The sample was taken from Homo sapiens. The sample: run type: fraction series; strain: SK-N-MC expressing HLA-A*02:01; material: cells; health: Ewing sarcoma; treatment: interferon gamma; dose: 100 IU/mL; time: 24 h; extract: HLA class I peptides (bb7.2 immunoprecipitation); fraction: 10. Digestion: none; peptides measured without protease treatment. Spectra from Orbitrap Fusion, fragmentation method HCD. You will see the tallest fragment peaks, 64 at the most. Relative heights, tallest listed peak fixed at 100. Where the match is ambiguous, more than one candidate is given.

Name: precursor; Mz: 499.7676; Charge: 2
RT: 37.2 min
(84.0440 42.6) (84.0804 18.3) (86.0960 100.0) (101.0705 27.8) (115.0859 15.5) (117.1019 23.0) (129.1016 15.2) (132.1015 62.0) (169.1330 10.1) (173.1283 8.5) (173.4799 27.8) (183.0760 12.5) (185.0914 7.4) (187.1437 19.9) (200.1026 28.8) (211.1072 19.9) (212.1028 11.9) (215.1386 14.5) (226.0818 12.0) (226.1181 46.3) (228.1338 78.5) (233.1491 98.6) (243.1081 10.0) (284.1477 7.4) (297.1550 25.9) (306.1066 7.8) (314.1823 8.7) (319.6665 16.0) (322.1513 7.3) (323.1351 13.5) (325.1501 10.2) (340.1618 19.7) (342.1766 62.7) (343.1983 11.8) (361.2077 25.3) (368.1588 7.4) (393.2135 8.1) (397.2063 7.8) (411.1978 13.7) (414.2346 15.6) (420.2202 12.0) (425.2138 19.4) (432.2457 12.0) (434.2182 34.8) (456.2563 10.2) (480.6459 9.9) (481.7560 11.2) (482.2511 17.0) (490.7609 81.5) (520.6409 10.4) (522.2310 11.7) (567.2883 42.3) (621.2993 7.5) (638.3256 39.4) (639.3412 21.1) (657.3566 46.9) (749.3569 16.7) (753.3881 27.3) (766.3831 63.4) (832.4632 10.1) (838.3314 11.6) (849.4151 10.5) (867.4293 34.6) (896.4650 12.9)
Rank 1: VQNPQAQTI (confidence 99%)
Modified residues: none
Chemical formula: C42H71N13O15
Calculated monoisotopic mass: 997.5193 Da
Error: +1.4 ppm
Share of listed intensity explained: 74%
Organism: Homo sapiens
Peak labels: [(84.04, "Q-NH3 immonium"), (86.10, "L/I immonium"), (101.07, "Q immonium"), (132.10, "y1"), (200.10, "int QA"), (211.11, "b2-NH3"), (212.10, "int NP"), (215.14, "y2-H2O"), (226.12, "int PQ"), (228.13, "b2"), (233.15, "y2"), (243.11, "int QN"), (297.16, "int PQA"), (314.18, "a3"), (325.15, "b3-NH3"), (340.16, "int QNP"), (342.18, "b3"), (343.20, "y3-H2O"), (361.21, "y3"), (411.20, "int NPQA"), (414.23, "y4-H2O"), (425.21, "int PQAQ"), (432.25, "y4"), (490.76, "precursor-H2O++"), (567.29, "b5"), (621.30, "b6-NH3"), (638.33, "b6"), (639.34, "y6-H2O"), (657.36, "y6"), (749.36, "b7-NH3"), (753.39, "y7-H2O"), (766.38, "b7"), (849.42, "b8-H2O"), (867.43, "b8")]